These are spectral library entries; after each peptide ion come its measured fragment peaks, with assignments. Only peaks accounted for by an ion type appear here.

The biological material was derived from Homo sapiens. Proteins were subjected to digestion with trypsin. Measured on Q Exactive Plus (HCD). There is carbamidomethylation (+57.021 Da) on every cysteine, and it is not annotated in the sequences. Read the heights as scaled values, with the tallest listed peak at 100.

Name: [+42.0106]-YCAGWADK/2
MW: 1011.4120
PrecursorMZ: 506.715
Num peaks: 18
84.081 30 imm. K-NH3
88.040 6 imm. D
129.102 37 y1-H2O+
130.086 21 y1-NH3+
133.043 11 imm. C(cam)
136.076 65 imm. Y
147.113 35 y1+
159.092 12 imm. W
178.086 100 a1+
262.140 19 y2+
289.096 6 internal-CAG
315.144 9 internal-AGW
333.177 19 y3+
338.117 7 a2+
366.112 7 b2+
576.278 16 y5+
647.314 35 y6+
807.344 21 y7+
Probability: 0.90